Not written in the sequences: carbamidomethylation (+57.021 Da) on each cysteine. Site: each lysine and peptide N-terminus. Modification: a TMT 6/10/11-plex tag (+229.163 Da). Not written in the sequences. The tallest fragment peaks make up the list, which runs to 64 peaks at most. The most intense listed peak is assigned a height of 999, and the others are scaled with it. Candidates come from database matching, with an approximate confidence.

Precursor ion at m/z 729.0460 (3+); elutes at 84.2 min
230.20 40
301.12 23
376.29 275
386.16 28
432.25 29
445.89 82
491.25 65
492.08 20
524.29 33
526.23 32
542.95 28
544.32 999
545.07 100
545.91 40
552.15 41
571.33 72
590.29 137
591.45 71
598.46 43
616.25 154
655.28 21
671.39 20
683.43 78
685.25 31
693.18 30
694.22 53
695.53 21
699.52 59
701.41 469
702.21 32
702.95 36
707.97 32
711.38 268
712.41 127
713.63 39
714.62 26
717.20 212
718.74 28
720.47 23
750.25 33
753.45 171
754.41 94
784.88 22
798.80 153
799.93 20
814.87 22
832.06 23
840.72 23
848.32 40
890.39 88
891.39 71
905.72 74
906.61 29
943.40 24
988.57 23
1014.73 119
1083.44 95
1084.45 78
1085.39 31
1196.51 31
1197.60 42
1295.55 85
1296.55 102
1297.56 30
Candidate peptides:
1) YMPESMDIVHYVDK - 0.99
Molecular formula: C93[13C]8H155N19[15N]2O28S2
Calculated monoisotopic mass: 2184.1001 Da
Error: +7.4 ppm
Matched intensity: 32%
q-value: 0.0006
Source protein: Glutaredoxin 2 (grxB, P0AC61)
Precursor neutral mass: 2184.116 Da
Residues the ladder does not order: Y1-M2, P3-E4, S5-D7
Fragment annotation: y1 at 376.29; b10(2+) at 717.20; y4 at 753.45; b11(2+) at 798.80; y3 at 590.29; b7 at 1083.44; y4 isotope at 754.41; y5 at 890.39; b9 at 1295.55; y5(2+) at 445.89; b7 isotope at 1084.45; y3 isotope at 591.45; y2 at 491.25; b2 at 524.29; b4 at 750.25; b8 at 1196.51; y2 isotope at 492.08

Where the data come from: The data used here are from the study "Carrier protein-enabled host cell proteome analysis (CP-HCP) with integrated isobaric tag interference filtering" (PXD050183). Source organism: Escherichia coli. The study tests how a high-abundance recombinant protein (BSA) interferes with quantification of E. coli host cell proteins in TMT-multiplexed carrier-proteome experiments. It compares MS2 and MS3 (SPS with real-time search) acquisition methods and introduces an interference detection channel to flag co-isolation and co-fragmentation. Experimental condition: strain: DH5-alpha; material: cell lysate digest; medium: LB broth. Enzyme: trypsin. Recorded with CID fragmentation (instrument: Orbitrap Fusion). The fragment scans are low resolution (about ±0.5 m/z).